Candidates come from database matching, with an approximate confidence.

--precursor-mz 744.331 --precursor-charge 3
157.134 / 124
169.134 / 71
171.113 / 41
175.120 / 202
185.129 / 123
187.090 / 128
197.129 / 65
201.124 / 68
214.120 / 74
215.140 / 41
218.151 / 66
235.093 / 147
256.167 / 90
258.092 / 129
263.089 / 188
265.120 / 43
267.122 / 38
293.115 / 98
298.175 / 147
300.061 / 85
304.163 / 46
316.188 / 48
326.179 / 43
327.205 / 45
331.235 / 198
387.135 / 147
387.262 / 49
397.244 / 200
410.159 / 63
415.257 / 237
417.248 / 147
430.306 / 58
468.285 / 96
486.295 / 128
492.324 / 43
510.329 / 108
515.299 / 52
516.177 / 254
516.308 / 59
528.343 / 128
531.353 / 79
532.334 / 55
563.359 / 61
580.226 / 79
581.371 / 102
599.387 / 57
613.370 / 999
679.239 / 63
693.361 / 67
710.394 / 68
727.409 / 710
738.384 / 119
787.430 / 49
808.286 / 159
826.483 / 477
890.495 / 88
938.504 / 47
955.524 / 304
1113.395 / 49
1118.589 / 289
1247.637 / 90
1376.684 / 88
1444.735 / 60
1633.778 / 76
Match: MMFSTPC(+57.02)EEYEVNPVLER (99%)
Formula: C96H147N23O32S3; Calculated mass: 2229.9745 Da; Matched intensity: 60%; Bond coverage: 12 of 17; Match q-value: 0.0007; Precursor neutral mass: 2229.971 Da; Residues the ladder does not order: S4-C7, P14-V15
Peak assignments: 169.134 -> int. PV-CO, 175.120 -> y1, 197.129 -> int. PV, 214.120 -> int. VN, 235.093 -> a2, 258.092 -> int. PC(+57.02), 263.089 -> b2, 265.120 -> int. EY-CO, 293.115 -> int. EY, 304.163 -> y2, 387.135 -> int. PC(+57.02)E, 410.159 -> b3, 417.248 -> y3, 516.177 -> int. PC(+57.02)EE, 580.226 -> b5-H2O, 613.370 -> y5, 679.239 -> int. PC(+57.02)EEY, 710.394 -> y6-NH3, 727.409 -> y6, 808.286 -> int. PC(+57.02)EEYE, 826.483 -> y7, 938.504 -> y8-NH3, 955.524 -> y8, 1118.589 -> y9, 1247.637 -> y10, 1376.684 -> y11

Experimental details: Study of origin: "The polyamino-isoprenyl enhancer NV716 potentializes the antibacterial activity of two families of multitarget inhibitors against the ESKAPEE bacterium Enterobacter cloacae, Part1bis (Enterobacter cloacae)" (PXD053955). Species: Enterobacter cloacae. Sample details: strain: ATCC 23355; material: cell lysate; extract: streptavidin enrichment of click-labelled proteins. Digestion was done with trypsin. Which instrument? Q Exactive Plus. Note that fragments of known charge are reported as if singly charged.